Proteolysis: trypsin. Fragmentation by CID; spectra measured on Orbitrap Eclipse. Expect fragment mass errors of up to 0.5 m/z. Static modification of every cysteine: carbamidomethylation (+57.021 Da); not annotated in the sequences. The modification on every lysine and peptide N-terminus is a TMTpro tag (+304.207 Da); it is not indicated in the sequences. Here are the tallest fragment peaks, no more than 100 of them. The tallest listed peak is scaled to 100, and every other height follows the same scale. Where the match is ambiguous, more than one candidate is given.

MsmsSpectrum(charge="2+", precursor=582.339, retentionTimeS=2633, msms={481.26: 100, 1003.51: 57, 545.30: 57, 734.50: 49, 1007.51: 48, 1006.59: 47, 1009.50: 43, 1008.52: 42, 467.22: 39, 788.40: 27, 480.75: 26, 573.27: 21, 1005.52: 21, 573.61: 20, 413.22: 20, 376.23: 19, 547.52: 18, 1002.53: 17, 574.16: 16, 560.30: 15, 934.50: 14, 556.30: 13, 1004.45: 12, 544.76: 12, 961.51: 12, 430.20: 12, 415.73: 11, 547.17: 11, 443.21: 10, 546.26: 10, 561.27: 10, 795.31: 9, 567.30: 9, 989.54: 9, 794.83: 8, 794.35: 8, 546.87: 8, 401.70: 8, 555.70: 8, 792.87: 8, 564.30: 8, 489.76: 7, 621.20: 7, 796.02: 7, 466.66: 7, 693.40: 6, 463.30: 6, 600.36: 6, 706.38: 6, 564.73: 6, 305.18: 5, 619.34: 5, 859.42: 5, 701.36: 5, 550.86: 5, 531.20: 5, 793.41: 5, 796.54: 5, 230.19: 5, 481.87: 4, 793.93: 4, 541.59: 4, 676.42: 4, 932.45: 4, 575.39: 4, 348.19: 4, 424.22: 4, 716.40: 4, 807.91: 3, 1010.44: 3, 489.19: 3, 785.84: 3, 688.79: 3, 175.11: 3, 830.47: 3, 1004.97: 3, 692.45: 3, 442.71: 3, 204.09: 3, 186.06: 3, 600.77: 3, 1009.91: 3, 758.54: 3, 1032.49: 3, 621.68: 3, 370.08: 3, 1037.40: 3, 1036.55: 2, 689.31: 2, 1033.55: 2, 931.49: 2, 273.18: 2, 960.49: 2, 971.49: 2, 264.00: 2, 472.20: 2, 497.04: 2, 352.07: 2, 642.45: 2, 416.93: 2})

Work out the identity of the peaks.
175.11 is y1, 348.19 is a1, 376.23 is b1, 413.22 is y4-17, 430.20 is y4, 463.30 is b2, 564.30 is b3, 573.27 is precursor-18^2+, 600.36 is y6, 621.20 is b4, 701.36 is y7, 716.40 is b5-18, 734.50 is b5, 788.40 is y8, 961.51 is a8, 971.49 is b8-18, 989.54 is b8

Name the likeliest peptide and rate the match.
ASTGLPSAR, probability 0.99

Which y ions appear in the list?
y1, y4, y6, y7 and y8.

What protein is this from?
Regulatory protein (KY5_5875c, A0A291QHH1), residues 333 to 341.